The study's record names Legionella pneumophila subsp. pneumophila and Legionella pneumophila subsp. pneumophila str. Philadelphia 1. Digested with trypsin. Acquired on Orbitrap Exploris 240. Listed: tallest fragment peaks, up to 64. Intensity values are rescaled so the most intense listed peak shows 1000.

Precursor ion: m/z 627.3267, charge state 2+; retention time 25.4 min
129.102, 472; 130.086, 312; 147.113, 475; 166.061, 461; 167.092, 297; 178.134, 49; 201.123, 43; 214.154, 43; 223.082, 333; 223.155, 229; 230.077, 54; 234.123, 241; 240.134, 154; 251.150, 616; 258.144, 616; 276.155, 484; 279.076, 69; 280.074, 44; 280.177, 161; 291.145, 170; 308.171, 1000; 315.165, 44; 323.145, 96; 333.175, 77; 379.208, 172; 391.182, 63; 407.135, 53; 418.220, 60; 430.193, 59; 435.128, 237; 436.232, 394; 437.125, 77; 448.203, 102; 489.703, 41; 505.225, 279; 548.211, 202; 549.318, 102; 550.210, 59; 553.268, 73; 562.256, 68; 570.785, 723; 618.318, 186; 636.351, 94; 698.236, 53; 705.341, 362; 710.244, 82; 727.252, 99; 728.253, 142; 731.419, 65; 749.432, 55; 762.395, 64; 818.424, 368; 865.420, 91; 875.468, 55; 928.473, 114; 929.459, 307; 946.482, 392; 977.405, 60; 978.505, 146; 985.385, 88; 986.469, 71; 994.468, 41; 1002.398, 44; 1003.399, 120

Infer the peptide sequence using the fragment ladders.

Neutral precursor mass: 1252.639 Da, from m/z 627.3267 at charge 2+.

y ladder as read from the C-terminus, with water plus a proton (19.018) as the base:
y1 147.113: +128.095 = K
y2 276.155: +129.042 = E
y3 391.182: +115.027 = D
y4 448.203: +57.021 = G
y5 505.225: +57.022 = G
y7 705.341: +200.116 = a gap consistent with L/I + S, or T + V
y8 818.424: +113.083 = L/I
y9 946.482: +128.058 = Q
From: last y ion; to: whole peptide (MH+); difference: 307.16 = a gap, not read here

Reading from the N-terminal end, the b series starts at a proton (1.007):
b 308.171: +307.164 = a gap, not read here
b 436.232: +128.061 = Q
b 549.318: +113.086 = L/I
b 636.351: +87.033 = S
b 749.432: +113.081 = L/I
b 978.505: +229.073 = a gap consistent with D + N
From: last b ion; to: whole peptide (MH+ - H2O); difference: 257.13 = a gap consistent with A + W, or E + K, or R + T

From these steps alone: [gap 307.164]QLSLGGDEK. Read L as L or I.

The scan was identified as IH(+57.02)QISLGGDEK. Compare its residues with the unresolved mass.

Gap 307.164 -> IH(+57.02) (307.164)
Total: 1252.641 Da calculated, 1252.639 Da from the precursor.

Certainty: 90%
Interpreted peaks: y1-H2O (129.102), y1-NH3 (130.086), y1 (147.113), internal IS (201.123), internal GGD (230.077), y2-H2O (258.144), y2 (276.155), a2 (280.177), b2 (308.171), internal SLGG (315.165), internal H(+57.02)Q (323.145), y3 (391.182), b3-H2O (418.220), y4-H2O (430.193), b3 (436.232), y4 (448.203), y5 (505.225), b4 (549.318), y10(2+) (570.785), b5 (636.351), y7 (705.341), b6-H2O (731.419), b6 (749.432), y8 (818.424), y9-H2O (928.473), y9-NH3 (929.459), y9 (946.482), b9 (978.505)